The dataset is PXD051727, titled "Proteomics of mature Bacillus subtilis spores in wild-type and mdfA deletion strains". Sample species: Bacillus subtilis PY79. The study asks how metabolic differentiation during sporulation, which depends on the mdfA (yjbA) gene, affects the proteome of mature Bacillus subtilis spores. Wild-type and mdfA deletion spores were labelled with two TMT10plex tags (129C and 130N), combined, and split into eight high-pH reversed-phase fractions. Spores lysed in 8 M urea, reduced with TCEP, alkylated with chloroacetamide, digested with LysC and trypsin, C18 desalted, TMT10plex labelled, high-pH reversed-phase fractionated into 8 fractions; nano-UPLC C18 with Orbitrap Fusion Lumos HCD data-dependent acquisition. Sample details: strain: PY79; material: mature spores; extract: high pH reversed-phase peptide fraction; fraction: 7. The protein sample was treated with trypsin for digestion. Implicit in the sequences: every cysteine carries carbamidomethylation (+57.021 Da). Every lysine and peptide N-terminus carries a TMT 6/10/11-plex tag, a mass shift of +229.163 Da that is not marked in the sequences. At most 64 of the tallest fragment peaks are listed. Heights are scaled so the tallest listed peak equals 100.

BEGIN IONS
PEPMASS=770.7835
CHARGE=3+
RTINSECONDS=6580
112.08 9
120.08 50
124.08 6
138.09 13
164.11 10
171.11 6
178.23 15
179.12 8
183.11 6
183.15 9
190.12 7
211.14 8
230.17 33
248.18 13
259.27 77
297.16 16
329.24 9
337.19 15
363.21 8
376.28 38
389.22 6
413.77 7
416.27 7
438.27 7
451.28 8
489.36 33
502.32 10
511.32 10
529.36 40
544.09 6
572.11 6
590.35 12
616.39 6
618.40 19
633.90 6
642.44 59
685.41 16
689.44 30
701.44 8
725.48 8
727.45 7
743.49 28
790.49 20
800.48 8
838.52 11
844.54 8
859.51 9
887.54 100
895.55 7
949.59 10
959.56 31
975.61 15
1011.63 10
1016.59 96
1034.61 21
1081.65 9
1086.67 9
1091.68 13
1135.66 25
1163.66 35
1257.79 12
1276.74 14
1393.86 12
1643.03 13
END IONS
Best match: VSLITTDGFLFPTAELK (very high, 99%)
Mods: only the fixed ones; Calculated monoisotopic mass: 2309.3288 Da; Explained intensity: 60%; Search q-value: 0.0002; Species: Bacillus subtilis; Precursor neutral mass: 2309.329 Da
Fragment annotation: y6 at 887.54 | b8 at 1016.59 | b4 at 642.44 | Imm-F at 120.08 | b3 at 529.36 | y1 at 376.28 | b9 at 1163.66 | y2 at 489.36 | intact tag at 230.17 | b7 at 959.56 | y4 at 689.44 | b5 at 743.49 | a9 at 1135.66 | y7 at 1034.61 | y5 at 790.49 | y3 at 618.40 | b10 at 1276.74 | b1 at 329.24 | b5-H2O at 725.48 | b6 at 844.54 | b2 at 416.27